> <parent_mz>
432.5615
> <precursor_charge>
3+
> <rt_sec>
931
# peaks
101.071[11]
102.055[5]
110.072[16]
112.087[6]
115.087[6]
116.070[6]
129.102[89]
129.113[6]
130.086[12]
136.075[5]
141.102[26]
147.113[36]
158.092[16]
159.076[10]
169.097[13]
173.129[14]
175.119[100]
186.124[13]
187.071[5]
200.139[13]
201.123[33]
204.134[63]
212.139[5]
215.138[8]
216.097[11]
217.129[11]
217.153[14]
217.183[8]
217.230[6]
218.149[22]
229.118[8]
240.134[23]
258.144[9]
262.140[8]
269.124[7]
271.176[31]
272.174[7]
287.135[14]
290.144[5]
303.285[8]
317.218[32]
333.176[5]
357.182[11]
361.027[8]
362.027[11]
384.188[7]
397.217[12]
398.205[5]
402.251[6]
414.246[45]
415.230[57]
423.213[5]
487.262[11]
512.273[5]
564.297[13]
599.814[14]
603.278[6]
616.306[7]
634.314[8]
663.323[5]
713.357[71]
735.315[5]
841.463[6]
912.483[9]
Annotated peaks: 101.07: Imm-Q; 102.06: Imm-E; 112.09: Imm-R-NH3; 129.11: Imm-R; 141.10: a2; 158.09: y1-NH3; 169.10: b2; 175.12: y1; 269.12: int. ASQ-H2O; 272.17: y2; 287.14: int. ASQ; 357.18: y6^2+; 384.19: b4; 415.23: int. SQAK; 487.26: y4; 564.30: y10^2+; 599.81: y11^2+; 616.31: y5; 713.36: y6; 841.46: y7; 912.48: y8
First choice: PASQAKPESQPR - secure
PTMs: none | Chemical formula: C54H90N18O19 | Precursor error: -0.2 ppm | Intensity explained: 39% | Measured neutral mass: 1294.663 Da

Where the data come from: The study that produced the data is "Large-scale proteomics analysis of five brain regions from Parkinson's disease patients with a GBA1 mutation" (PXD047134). The sample originates from Homo sapiens. Recorded for this sample: material: brain tissue; clinical group: idiopathic Parkinson's disease. The peptides result from digestion with trypsin. The instrument was Q Exactive HF, and the fragmentation method was HCD.